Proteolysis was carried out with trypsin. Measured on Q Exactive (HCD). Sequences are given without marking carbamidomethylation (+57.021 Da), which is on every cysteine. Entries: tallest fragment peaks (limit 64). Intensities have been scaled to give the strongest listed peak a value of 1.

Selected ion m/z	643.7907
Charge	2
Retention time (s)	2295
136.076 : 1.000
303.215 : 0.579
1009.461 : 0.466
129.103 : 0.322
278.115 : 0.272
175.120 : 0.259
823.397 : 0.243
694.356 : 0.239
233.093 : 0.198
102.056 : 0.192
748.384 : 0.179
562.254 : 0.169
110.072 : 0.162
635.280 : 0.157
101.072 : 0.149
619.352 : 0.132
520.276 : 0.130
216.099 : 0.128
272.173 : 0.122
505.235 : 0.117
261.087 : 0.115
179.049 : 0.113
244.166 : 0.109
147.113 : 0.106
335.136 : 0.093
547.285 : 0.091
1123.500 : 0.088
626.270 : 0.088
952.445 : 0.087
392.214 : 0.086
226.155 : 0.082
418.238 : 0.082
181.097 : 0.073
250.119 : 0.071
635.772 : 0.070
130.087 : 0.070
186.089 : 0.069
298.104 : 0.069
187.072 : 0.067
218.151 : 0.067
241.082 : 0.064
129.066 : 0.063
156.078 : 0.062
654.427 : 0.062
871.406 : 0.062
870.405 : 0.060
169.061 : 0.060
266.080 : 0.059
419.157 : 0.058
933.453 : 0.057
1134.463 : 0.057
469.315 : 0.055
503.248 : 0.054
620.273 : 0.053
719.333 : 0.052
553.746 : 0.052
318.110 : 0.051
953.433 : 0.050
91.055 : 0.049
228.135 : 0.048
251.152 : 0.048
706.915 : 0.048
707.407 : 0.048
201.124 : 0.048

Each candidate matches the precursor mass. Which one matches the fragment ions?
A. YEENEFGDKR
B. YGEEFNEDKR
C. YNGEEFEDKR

C = YNGEEFEDKR. How many b and y ions does each candidate match? 5 for A, 6 for B and 13 for C.

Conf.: confident
Marked peaks: 175.120: y1; 303.215: y2; 418.238: y3; 547.285: y4; 694.356: y5; 823.397: y6; 952.445: y7; 1009.461: y8; 505.235: y8^2; 1123.500: y9; 562.254: y9^2; 278.115: b2; 335.136: b3; 553.746: y9-NH3^2; 261.087: b2-NH3; 318.110: b3-NH3; 250.119: a2; 635.280: precursor-NH3^2; 169.061: internal-GE-H2O; 187.072: internal-GE; 102.056: imm. E; 136.076: imm. Y